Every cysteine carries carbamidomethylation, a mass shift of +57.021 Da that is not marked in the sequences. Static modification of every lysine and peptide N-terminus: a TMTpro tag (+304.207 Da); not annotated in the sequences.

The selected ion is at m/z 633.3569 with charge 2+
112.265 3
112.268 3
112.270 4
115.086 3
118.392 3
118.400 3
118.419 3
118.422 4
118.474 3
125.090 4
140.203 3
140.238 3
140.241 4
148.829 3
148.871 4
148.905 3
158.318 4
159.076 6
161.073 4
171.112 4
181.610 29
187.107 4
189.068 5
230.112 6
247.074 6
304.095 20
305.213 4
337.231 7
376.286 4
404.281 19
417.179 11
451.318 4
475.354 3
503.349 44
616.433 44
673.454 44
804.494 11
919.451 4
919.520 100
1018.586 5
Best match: VVIGMDVAAS
Posterior probability: 99%
Runners-up: nothing close
PTMs: only the fixed ones
Precursor error: -2.3 ppm
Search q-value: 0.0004
Observed mass: 1264.699 Da
Residues the ladder does not order: A8-S10
Assignments:
112.265 3 ?
112.268 3 ?
112.270 4 ?
115.086 3 ?
118.392 3 ?
118.400 3 ?
118.419 3 ?
118.422 4 ?
118.474 3 ?
125.090 4 ?
140.203 3 ?
140.238 3 ?
140.241 4 ?
148.829 3 ?
148.871 4 ?
148.905 3 ?
158.318 4 ?
159.076 6 y(2)-H2O
161.073 4 GM-CO internal
171.112 4 IG internal
181.610 29 ?
187.107 4 ?
189.068 5 GM internal
230.112 6 y(3)-H2O
247.074 6 MD internal
304.095 20 GMD internal
305.213 4 cleaved tag
337.231 7 ?
376.286 4 a(1)
404.281 19 b(1)
417.179 11 IGMD internal
451.318 4 ?
475.354 3 a(2)
503.349 44 b(2)
616.433 44 b(3)
673.454 44 b(4)
804.494 11 b(5)
919.451 4 ?
919.520 100 b(6)
1018.586 5 b(7)

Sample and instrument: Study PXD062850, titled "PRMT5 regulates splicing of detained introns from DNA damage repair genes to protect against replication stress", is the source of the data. The sample was taken from Homo sapiens. Conditions of this sample: material: Merkel cell carcinoma cells. The protein sample was treated with trypsin for digestion. Fragmentation: HCD; instrument: Orbitrap Eclipse.